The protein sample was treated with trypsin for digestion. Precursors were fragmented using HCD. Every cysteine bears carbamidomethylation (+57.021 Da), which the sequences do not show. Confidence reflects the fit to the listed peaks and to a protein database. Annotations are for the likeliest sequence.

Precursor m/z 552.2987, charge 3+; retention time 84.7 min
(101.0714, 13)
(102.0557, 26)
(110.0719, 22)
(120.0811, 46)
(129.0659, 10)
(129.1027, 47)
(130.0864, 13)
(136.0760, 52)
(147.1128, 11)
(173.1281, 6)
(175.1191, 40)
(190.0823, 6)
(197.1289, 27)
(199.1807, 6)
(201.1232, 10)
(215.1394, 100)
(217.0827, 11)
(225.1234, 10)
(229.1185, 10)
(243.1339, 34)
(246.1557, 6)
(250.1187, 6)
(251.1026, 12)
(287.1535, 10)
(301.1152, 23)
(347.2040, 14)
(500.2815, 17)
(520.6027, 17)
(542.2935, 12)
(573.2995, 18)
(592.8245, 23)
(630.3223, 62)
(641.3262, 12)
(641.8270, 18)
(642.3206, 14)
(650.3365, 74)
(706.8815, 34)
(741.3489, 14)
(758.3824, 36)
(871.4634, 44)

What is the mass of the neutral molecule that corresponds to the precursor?
1653.874 Da, found by subtracting 1.00728 from the m/z and multiplying the difference by 3.

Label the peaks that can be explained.
175.1191,y1 +R
246.1557,y2 +A
347.2040,y3 +T
573.2995,y5 +PE
287.1535,y5(2+)
630.3223,y6 +G
758.3824,y7 +Q
871.4634,y8 +L
500.2815,y9(2+) +K
592.8245,y11(2+) +GQ
650.3365,y12(2+) +N[Deamidated]
706.8815,y13(2+) +L
243.1339,b2 +EL
741.3489,y7-NH3
641.3262,y12-H2O(2+)
641.8270,y12-NH3(2+)
225.1234,b2-H2O
102.0557,a1
215.1394,a2
201.1232,int. LN[Deamidated]-CO
229.1185,int. LN[Deamidated]
301.1152,int. N[Deamidated]GQ
101.0714,Q immonium

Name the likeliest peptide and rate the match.
ELLN[Deamidated]GQKLQGPETAR
How sure: secure

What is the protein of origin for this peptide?
Glycerol-3-phosphate dehydrogenase [NAD(+)], cytoplasmic (GPD1, P21695), residues 290 to 304.

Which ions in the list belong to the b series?
b2.